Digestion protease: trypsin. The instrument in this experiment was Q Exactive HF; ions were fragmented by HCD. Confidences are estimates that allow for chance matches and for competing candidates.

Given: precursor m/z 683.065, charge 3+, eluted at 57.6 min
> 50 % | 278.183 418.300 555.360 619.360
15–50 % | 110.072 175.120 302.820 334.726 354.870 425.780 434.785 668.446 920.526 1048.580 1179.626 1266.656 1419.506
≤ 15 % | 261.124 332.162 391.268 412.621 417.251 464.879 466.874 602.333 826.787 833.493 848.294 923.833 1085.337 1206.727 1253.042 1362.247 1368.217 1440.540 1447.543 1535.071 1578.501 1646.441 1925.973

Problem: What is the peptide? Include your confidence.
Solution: (tmtpro)-IHLISMQSTIPYALR
Confidence: 99%

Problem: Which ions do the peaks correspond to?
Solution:
110.072 imm. H
175.120 y1
261.124 internal PY
278.183 b2²⁺
332.162 internal PYA
334.726 b3²⁺
391.268 b4²⁺
417.251 y7²⁺
418.300 b1
425.780 b5-H2O²⁺
434.785 b5²⁺
555.360 b2
602.333 y5-NH3
619.360 y5
668.446 b3
833.493 y7
920.526 y8
1048.580 y9
1179.626 y10
1266.656 y11

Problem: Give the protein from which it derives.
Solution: Fibrinogen gamma chain (Fgg, Q8VCM7), residues 258 to 272.

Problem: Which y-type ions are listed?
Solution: y1, y5, y7, y8, y9, y10 and y11.